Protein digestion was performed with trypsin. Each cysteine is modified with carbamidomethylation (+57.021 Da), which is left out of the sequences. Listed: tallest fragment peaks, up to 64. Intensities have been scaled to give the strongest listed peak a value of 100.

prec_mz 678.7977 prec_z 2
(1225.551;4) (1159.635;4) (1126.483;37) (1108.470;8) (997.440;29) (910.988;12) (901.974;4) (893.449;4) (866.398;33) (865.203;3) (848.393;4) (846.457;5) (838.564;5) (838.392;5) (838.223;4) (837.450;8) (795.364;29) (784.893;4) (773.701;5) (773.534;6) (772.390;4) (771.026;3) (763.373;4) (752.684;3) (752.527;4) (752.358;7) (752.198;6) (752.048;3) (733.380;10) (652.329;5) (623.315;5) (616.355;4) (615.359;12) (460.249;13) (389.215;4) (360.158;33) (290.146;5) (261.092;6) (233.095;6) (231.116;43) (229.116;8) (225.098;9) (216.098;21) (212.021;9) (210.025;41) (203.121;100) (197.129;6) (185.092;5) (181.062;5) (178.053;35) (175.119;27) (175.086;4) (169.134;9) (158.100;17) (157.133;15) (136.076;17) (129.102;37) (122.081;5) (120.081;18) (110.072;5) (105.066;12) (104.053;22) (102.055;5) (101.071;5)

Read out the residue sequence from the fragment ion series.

Precursor m/z = 678.7977, charge = 2+, neutral mass = 1355.581 Da.

y series, reading in from the C-terminus, initial value water plus a proton (19.018):
y1 175.119: +156.101 = R
y2 290.146: +115.027 = D
y3 389.215: +99.069 = V
y4 460.249: +71.034 = A
y5 623.315: +163.066 = Y
y7 795.364: +172.049 = a gap that could be D + G
y8 866.398: +71.034 = A
y9 997.440: +131.042 = M
y10 1126.483: +129.043 = E
y11 1225.551: +99.068 = V
How far from the last y ion to MH+? 131.04 = M

Beginning at a proton (1.007), read the b ions from the N-terminus:
b2 231.116: +230.109 = a gap that could be E + T, or M + V
b3 360.158: +129.042 = E

Together the steps give MVEMA(172.049 Da)YAVDR, with each open stretch written as its mass.

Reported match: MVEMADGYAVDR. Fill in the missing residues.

172.049: DG, 172.048 by calculation
Whole peptide: calculated 1355.585 Da, measured 1355.581.

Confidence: 99%
Assigned peaks: 175.12 -> y1; 290.15 -> y2; 389.22 -> y3; 460.25 -> y4; 623.32 -> y5; 795.36 -> y7; 866.40 -> y8; 997.44 -> y9; 1126.48 -> y10; 1225.55 -> y11; 231.12 -> b2; 360.16 -> b3; 848.39 -> y8-H2O; 1108.47 -> y10-H2O; 203.12 -> a2; 229.12 -> internal VE; 233.10 -> internal EM-CO; 261.09 -> internal EM; 102.06 -> imm. E; 104.05 -> imm. M; 136.08 -> imm. Y